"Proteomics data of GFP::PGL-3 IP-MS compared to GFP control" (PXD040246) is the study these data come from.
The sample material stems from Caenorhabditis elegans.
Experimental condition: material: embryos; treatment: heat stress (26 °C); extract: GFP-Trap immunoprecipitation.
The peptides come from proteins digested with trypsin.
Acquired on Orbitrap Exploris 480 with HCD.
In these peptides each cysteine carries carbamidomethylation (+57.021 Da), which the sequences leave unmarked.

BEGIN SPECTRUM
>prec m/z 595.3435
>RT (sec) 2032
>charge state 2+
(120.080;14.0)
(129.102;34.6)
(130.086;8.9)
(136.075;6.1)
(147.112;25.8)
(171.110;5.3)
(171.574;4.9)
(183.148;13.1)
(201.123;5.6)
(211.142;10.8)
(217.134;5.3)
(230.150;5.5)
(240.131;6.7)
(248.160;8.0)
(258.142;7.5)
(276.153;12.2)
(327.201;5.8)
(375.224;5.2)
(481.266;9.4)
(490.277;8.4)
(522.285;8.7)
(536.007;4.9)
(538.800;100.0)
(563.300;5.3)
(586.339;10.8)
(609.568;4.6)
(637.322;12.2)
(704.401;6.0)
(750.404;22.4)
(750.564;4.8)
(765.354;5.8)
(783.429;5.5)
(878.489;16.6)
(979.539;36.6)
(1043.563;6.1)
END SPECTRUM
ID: LPTKIDFVEK
Assignment confidence: 99%
PTMs: none
Monoisotopic mass: 1188.6754 Da
Precursor mass error: -2.5 ppm
Matched intensity: 83%
Bond coverage: 9 of 9
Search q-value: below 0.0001
Protein: Probable arginine--tRNA ligase, cytoplasmic (rars-1, Q19825)
Location: 197-206
Protein's organism: Caenorhabditis elegans
Precursor neutral mass: 1188.672 Da
Order taken from the database: none
Ions assigned: Imm-F = 120.080; y1-H2O = 129.102; y1-NH3 = 130.086; y1 = 147.112; a2 = 183.148; b2 = 211.142; int TK = 230.150; y2-H2O = 258.142; y2 = 276.153; int PTK = 327.201; y3 = 375.224; y8-H2O++ = 481.266; y8++ = 490.277; y4 = 522.285; y9++ = 538.800; precursor-H2O++ = 586.339; y5 = 637.322; y6 = 750.404; y7 = 878.489; y8 = 979.539; b9 = 1043.563